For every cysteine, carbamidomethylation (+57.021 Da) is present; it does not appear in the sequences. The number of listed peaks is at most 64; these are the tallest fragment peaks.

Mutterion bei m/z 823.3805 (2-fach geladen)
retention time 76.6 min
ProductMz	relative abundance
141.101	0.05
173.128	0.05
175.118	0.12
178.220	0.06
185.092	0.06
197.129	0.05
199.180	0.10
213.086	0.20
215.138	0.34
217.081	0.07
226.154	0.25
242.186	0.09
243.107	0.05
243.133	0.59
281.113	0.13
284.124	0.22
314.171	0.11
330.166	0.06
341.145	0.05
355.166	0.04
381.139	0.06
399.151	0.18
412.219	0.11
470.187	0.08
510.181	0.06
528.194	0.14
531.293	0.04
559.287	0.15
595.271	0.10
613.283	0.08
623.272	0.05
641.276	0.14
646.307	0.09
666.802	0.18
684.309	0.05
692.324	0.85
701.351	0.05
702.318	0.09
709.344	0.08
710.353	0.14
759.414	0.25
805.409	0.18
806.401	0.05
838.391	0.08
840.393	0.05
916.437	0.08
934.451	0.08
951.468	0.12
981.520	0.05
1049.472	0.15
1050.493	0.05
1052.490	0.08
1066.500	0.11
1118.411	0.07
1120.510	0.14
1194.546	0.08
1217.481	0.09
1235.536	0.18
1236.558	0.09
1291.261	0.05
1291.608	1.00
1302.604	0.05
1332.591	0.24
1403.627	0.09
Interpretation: LEAPDADELPKGEFD 0.99
Chemical formula: C72H108N16O28
Calculated monoisotopic mass: 1644.7519 Da
Precursor error: -3.3 ppm
Explained intensity: 51%
Cleavages seen: 10 of 14
Protein: Aconitate hydratase, mitochondrial (ACO2, Q99798)
Protein positions: 524-538
Species: Homo sapiens
Precursor neutral mass: 1644.746 Da
Specificity: one end was not made by the enzyme
Order not shown by the fragments: L1-E2, K11-E13, F14-D15
Explained peaks: a2 at 215.138, b2 at 243.133, y2 at 281.113, internal-APD at 284.124, b3 at 314.171, internal-PDAD at 399.151, internal-PKGE at 412.219, internal-PDADE at 528.194, internal-PKGEF at 559.287, y5 at 595.271, internal-PDADEL at 641.276, y12^2+ at 666.802, y6 at 692.324, y13^2+ at 702.318, y7 at 805.409, y8-H2O at 916.437, y8 at 934.451, y9 at 1049.472, y10 at 1120.510, y11 at 1235.536, y12 at 1332.591, y13 at 1403.627

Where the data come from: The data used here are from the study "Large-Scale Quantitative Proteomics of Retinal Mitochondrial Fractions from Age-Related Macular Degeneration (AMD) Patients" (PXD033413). The sample comes from Homo sapiens. Sample details: material: retinal pigment epithelium, organelle-enriched fraction; clinical group: early AMD (Minnesota Grading System stage 2). The protein sample was treated with trypsin for digestion. The mass spectrometer was Orbitrap Fusion Lumos.